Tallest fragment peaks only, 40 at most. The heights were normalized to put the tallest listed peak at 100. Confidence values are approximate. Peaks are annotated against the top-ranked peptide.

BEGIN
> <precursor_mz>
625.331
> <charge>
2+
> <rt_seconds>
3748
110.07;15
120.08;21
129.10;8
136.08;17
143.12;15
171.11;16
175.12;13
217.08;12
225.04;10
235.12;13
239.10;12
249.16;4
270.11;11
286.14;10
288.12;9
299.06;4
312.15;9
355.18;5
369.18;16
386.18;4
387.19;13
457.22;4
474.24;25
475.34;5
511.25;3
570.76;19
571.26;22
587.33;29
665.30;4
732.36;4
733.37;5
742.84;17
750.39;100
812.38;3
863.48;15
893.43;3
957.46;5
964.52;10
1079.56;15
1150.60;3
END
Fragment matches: 175.12 -> y1 +R, 474.24 -> y4 +ANN, 587.33 -> y5 +I, 750.39 -> y6 +Y, 863.48 -> y7 +I, 964.52 -> y8 +T, 1079.56 -> y9 +D, 1150.60 -> y10 +A, 171.11 -> b2 +VA, 286.14 -> b3 +D, 387.19 -> b4 +T, 386.18 -> y3-NH3, 457.22 -> y4-NH3, 733.37 -> y6-NH3, 369.18 -> b4-H2O, 143.12 -> a2, 217.08 -> int. DT, 270.11 -> int. ADT-H2O, 288.12 -> int. ADT, 136.08 -> Y immonium
Shortlist:
  VADTIYIANNR (0.99)
Mods: none | Explained intensity: 65% | Bonds covered: 8 of 10 | Observed mass: 1248.647 Da | Order taken from the database: A8-N10

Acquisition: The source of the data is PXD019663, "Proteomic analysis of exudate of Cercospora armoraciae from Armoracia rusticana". Taxonomy: Cercospora armoraciae. Conditions of this sample: material: hyphal exudate droplets; medium: potato dextrose agar; time: 20 days growth. Protein digestion was performed with trypsin. Run on Orbitrap Fusion Lumos.